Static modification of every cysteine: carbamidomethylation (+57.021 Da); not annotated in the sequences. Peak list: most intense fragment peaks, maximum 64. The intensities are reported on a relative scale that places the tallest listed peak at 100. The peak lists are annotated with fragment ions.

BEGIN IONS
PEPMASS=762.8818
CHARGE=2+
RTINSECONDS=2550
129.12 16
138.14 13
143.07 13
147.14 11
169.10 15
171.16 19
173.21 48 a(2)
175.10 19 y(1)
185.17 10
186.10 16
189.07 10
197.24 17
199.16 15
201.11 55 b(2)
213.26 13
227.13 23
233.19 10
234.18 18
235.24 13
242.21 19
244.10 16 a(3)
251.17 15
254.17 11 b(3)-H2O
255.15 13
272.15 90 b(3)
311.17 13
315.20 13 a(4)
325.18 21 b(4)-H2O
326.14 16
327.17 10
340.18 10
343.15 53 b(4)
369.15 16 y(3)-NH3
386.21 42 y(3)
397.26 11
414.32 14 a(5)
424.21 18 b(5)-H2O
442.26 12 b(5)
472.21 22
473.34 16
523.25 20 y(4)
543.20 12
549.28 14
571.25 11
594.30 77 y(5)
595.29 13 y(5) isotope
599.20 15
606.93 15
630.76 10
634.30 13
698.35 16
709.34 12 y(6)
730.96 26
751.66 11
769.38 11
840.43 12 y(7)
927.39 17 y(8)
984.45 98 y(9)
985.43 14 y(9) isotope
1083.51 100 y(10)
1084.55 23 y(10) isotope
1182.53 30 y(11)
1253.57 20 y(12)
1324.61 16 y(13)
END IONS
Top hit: SIAAVVGSMDAHPNR
Match probability: 99%
Could also be: none
Mods: none | Cleavages seen: 12 of 14 | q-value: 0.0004 | From protein: Protein argonaute-2 (AGO2, Q9UKV8) | Peptide ends: one end was not made by the enzyme | Order not shown by the fragments: S1-I2, P13-N14

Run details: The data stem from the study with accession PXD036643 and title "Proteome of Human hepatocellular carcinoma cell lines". The sample under study is from Homo sapiens. Experimental condition: run type: fraction series; strain: HCCLM3; material: cultured cells; health: hepatocellular carcinoma; medium: DMEM with 10% fetal bovine serum; extract: whole-cell lysate tryptic peptides, high-pH reversed-phase fractionated; fraction: 4. The enzyme used for digestion was trypsin. The measurements used Q Exactive HF as the mass spectrometer and HCD for fragmentation. MS2 resolution: low (0.5 m/z tolerance).